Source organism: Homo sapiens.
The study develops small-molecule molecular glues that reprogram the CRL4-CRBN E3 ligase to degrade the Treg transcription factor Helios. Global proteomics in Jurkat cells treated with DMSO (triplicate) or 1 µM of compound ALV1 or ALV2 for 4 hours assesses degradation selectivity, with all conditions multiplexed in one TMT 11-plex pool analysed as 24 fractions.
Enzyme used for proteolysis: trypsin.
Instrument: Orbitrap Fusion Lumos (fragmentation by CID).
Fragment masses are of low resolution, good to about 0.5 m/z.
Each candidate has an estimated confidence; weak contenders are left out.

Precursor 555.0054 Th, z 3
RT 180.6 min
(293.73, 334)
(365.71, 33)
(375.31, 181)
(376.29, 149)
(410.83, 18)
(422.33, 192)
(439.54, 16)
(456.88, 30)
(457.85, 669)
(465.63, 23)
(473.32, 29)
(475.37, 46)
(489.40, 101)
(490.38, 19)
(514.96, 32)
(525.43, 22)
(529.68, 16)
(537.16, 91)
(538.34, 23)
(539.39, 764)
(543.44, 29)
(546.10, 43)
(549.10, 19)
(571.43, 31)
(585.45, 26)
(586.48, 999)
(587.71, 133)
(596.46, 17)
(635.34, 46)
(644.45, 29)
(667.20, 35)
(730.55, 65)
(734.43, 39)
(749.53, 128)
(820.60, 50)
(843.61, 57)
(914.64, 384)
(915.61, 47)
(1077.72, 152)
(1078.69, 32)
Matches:
1. [TMT6plex]-NLC[Carbamidomethyl]LIAYPLK[TMT6plex] (prob. 99%)
PTMs: a TMT 6/10/11-plex tag on the N-terminus, carbamidomethylation on C3 and a TMT 6/10/11-plex tag on K10
Formula: C72[13C]8H133N15[15N]2O18S
Precursor error: -0.0 ppm
Cleavages seen: 6 of 9
Fragment annotation:
* 586.48 = y3
* 539.39 = b7++
* 457.85 = b6++
* 914.64 = b6
* 293.73 = y3++
* 422.33 = b5++
* 375.31 = y4++
* 1077.72 = b7
* 749.53 = y4
* 489.40 = y2
* 730.55 = b4
* 843.61 = b5
* 820.60 = y5
* 915.61 = b6 isotope
* 1078.69 = b7 isotope
* 514.96 = y7-H2O++
* 644.45 = b9++
* 490.38 = y2 isotope